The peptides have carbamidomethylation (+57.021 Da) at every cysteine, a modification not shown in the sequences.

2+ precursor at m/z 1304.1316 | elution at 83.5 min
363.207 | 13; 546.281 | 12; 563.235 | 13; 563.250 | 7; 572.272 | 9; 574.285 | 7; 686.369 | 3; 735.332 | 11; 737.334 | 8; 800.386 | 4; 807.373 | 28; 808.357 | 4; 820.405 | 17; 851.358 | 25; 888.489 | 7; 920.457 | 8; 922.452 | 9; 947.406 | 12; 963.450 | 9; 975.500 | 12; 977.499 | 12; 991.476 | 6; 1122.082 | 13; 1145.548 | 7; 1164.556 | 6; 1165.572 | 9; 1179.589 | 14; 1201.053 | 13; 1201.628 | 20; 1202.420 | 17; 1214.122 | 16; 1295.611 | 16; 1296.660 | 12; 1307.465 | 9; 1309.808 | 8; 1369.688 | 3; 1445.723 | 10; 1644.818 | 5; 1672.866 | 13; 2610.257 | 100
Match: TDQNIYDLSLNEPLAIIMGSEDR
Conf.: fairly confident
PTMs: none
Formula: C111H179N29O41S
Theoretical neutral mass: 2606.2534 Da
Mass error: -1.8 ppm
Intensity explained: 25%
Backbone bonds with an ion: 8 of 22
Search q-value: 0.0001
Order not fixed by the main ion series: T1-I5, D7-L8, S9-E12, P13-L14, I17-M18, G19-R23
Annotation: y5 at 563.24, y7 at 807.37, y8 at 920.46, y9 at 991.48, y11 at 1201.63, y15 at 1644.82, b5 at 572.27, b6 at 735.33, b8 at 963.45, b10-H2O at 1145.55, precursor-NH3++ at 1295.61

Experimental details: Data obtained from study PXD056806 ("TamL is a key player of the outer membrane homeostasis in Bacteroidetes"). Organism of origin: Flavobacterium johnsoniae. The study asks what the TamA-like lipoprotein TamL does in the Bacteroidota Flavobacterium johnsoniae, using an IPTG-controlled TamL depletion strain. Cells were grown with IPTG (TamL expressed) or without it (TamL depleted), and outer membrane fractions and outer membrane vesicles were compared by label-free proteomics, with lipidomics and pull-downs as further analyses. Conditions of this sample: medium: CYE medium. Digestion was done with trypsin. Note that the instrument was timsTOF Pro.